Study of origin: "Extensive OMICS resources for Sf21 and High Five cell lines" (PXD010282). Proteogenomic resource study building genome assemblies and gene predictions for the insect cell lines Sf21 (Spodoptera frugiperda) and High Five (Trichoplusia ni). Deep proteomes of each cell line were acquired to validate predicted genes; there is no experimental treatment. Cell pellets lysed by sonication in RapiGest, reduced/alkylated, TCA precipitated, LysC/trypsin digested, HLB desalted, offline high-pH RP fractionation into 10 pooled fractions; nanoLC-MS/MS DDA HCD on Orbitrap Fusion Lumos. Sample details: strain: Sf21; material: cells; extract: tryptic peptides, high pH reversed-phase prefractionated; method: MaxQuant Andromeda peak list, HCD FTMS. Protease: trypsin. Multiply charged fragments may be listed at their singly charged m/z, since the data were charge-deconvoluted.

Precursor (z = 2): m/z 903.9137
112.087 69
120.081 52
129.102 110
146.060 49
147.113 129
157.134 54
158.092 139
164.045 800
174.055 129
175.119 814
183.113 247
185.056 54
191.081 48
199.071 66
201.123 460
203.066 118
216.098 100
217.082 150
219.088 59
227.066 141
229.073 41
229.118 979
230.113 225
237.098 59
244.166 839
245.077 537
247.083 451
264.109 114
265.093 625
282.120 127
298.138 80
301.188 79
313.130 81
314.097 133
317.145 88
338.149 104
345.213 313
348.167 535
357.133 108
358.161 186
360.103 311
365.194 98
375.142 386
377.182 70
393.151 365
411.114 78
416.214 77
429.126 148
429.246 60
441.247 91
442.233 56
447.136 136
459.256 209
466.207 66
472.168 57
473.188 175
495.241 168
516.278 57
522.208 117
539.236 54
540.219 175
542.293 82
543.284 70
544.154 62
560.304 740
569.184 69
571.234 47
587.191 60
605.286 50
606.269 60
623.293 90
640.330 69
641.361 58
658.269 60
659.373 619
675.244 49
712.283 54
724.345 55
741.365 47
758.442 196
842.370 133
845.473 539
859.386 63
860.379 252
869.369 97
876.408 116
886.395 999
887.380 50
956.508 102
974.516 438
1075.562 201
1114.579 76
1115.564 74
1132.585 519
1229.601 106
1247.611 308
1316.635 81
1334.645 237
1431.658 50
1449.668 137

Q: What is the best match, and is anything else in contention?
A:
#1 LDEDSN[Deamidated]GTESVVTNTPK (confidence 99%)

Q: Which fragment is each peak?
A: {"229.118": "b2", "244.166": "y2", "560.304": "y5", "659.373": "y6", "845.473": "y8", "245.077": "int DE", "1132.585": "y11", "201.123": "a2", "974.516": "y9", "345.213": "y3", "360.103": "int DED", "1247.611": "y12", "1334.645": "y13", "459.256": "y4", "1075.562": "y10", "758.442": "y7", "358.161": "b3", "473.188": "b4", "217.082": "int ES", "227.066": "int DE-H2O", "1449.668": "y14", "447.136": "int DEDS", "147.113": "y1", "203.066": "int DS", "129.102": "y1-H2O", "1229.601": "y12-H2O", "956.508": "y9-H2O", "216.098": "int TN", "441.247": "y4-H2O", "317.145": "int TNT", "542.293": "y5-H2O", "1316.635": "y13-H2O", "416.214": "int VTNT", "1114.579": "y11-H2O", "1115.564": "y11-NH3", "199.071": "int ES-H2O", "641.361": "y6-H2O", "442.233": "y4-NH3", "185.056": "int DS-H2O", "1431.658": "y14-H2O", "675.244": "b6"}

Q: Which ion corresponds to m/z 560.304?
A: The ion at m/z 560.304 is y5, corresponding to the last 5 residues (TNTPK), charge 1+.

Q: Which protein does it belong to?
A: SFRICE_009596 (SFRICE_009596, A0A2H1VG43, Spodoptera frugiperda), residues 922 to 938; the same sequence is also encoded elsewhere (other genes: 1).